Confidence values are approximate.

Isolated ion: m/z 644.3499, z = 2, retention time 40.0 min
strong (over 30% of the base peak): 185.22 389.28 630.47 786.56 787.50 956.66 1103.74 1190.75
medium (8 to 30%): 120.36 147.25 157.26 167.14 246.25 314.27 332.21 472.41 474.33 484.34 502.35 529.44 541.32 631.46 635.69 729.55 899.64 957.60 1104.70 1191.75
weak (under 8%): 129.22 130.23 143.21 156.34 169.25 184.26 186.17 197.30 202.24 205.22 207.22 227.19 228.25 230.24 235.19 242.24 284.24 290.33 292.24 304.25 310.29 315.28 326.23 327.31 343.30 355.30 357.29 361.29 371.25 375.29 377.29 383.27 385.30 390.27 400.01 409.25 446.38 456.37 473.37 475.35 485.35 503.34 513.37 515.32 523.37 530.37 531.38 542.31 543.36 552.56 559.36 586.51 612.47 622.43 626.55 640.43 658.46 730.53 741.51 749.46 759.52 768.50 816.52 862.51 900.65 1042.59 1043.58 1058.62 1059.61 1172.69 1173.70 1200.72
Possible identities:
1) PSFGIGVTGPEVK (99%)
Molecular formula: C59H94N14O18 | Calculated monoisotopic mass: 1286.6871 Da | Precursor mass error: -1.4 ppm | Backbone bonds with an ion: 12 of 12 | Source protein: Periaxin (Prx, A0A5F8MQ58) | Location: 558-570 | Observed mass: 1286.685 Da | Cleavage: one end was not made by the enzyme | Residues whose order the peaks leave open: none
Fragment annotation:
- 147.25: y1
- 246.25: y2
- 375.29: y3
- 472.41: y4
- 529.44: y5
- 630.47: y6
- 729.55: y7
- 786.56: y8
- 899.64: y9
- 956.66: y10
- 1103.74: y11
- 1190.75: y12
- 185.22: b2
- 332.21: b3
- 389.28: b4
- 502.35: b5
- 559.36: b6
- 658.46: b7
- 759.52: b8
- 816.52: b9
- 1042.59: b11
- 129.22: y1-H2O
- 357.29: y3-H2O
- 612.47: y6-H2O
- 768.50: y8-H2O
- 1172.69: y12-H2O
- 167.14: b2-H2O
- 314.27: b3-H2O
- 371.25: b4-H2O
- 484.34: b5-H2O
- 541.32: b6-H2O
- 640.43: b7-H2O
- 741.51: b8-H2O
- 157.26: a2
- 304.25: a3
- 361.29: a4
- 474.33: a5
- 635.69: parent-H2O 2+
- 120.36: imm. F
- 390.27: b4 13C
- 473.37: y4 13C
- 485.35: b5-H2O 13C
- 503.34: b5 13C
- 530.37: y5 13C
- 542.31: b6-H2O 13C
- 631.46: y6 13C
- 730.53: y7 13C
- 787.50: y8 13C
- 900.65: y9 13C
- 957.60: y10 13C
- 1043.58: b11 13C
- 1104.70: y11 13C
- 1191.75: y12 13C

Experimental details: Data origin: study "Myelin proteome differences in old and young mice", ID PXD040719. The sample was obtained from Mus musculus. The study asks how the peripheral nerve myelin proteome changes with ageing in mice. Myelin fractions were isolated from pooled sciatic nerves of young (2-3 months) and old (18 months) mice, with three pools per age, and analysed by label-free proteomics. Myelin isolated by sucrose gradient ultracentrifugation; SDS/DTT lysis, iodoacetamide alkylation, acetone precipitation, LysC/trypsin digestion, HLB desalting; nanoAcquity C18 nanoLC with Orbitrap Fusion Lumos, label-free DDA, MaxQuant iBAQ. Recorded for this sample: strain: C57BL/6J; material: sciatic nerve myelin fraction (pooled nerves); extract: myelin isolated by sucrose gradient ultracentrifugation. Proteins were cut into peptides with trypsin. Instrument and fragmentation method: Orbitrap Fusion Lumos, HCD. The fragment scans are low resolution (about ±0.5 m/z).